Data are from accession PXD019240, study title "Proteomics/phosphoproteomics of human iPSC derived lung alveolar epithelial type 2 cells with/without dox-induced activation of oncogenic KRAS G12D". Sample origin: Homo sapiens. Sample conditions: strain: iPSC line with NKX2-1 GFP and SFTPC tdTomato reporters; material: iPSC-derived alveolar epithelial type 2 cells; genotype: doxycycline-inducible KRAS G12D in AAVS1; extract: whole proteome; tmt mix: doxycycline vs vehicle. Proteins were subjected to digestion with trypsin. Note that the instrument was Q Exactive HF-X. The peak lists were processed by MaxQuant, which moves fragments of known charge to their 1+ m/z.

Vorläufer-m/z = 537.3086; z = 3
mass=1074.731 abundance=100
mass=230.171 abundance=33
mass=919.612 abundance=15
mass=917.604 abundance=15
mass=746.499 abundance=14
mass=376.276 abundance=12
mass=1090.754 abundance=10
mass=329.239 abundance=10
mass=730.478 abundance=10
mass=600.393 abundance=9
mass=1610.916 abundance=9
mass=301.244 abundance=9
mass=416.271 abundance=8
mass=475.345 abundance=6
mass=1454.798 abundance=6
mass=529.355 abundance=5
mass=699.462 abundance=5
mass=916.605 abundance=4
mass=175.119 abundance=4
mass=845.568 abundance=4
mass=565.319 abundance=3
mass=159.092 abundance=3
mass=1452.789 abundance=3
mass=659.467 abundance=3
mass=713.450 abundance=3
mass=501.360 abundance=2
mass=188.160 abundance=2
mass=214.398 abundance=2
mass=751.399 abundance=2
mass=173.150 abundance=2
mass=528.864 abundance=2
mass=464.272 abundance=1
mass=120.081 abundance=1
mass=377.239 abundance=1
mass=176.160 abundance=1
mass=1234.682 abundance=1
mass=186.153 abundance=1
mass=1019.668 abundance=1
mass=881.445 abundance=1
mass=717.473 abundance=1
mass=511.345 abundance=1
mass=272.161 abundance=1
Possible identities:
1. [TMT6plex]-FSTWEPTK[TMT6plex]R: probable, 90%
PTMs: a TMT 6/10/11-plex tag on the N-terminus and a TMT 6/10/11-plex tag on K8
Theoretical neutral mass: 1608.9030 Da
Precursor mass error: +0.6 ppm
Share of listed intensity explained: 19%
Measured neutral mass: 1608.904 Da
Fragment assignments:
120.081,imm F
159.092,imm W
175.119,y1
230.171,intact tag
377.239,b1
464.272,b2
565.319,b3
713.450,y4-NH3
730.478,y4
751.399,b4